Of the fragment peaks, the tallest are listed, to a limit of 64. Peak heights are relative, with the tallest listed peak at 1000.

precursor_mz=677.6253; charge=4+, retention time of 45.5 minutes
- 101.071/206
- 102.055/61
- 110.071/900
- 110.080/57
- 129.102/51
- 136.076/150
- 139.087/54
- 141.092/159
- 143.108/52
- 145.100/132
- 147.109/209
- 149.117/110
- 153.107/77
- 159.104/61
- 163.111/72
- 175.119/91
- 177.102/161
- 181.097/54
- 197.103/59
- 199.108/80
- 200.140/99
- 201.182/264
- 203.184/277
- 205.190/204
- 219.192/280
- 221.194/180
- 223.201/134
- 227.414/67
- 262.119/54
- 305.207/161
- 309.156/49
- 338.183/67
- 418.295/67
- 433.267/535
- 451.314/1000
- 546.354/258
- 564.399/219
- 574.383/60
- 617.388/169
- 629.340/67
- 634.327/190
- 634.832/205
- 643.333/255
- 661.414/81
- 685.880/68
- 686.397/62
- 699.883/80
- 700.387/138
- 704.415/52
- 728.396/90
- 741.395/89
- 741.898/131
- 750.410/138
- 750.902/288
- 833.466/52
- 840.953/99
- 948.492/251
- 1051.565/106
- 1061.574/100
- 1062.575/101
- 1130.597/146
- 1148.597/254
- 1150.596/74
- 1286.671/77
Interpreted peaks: 451.314: y1, 564.399: y2, 433.267: b1, 546.354: b2, 617.388: b3, 704.415: b4, 833.466: b5, 948.492: b6, 1061.574: b7, 1148.597: b8, 643.333: b9^2+, 699.883: b10^2+, 750.410: b11^2+, 661.414: y3-NH3, 686.397: b4-H2O, 1130.597: b8-H2O, 634.327: b9-H2O^2+, 634.832: b9-NH3^2+, 741.395: b11-H2O^2+, 741.898: b11-NH3^2+, 840.953: b13-NH3^2+, 181.097: internal TP-H2O, 199.108: internal TP, 262.119: internal FN, 101.071: imm. Q, 102.055: imm. E, 110.071: imm. H, 1062.575: b7 13C
Putative peptide: [iTRAQ8plex]-QLASEDISHITPTQGFNIK[iTRAQ8plex]
Reliability: confident
Other contenders: none found
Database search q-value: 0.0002
Measured neutral mass: 2706.472 Da

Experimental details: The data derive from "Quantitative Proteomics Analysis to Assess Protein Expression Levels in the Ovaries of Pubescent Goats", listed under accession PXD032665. The sample originates from Capra hircus. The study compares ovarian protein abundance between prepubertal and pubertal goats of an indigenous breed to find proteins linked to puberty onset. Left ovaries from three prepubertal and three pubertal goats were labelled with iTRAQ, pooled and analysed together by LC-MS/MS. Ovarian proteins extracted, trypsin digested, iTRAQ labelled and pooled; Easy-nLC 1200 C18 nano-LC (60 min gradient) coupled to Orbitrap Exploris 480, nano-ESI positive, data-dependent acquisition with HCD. Conditions of this sample: strain: Anhui white goat; material: ovary; itraq mix: prepubertal and pubertal ovaries. Protease used: trypsin.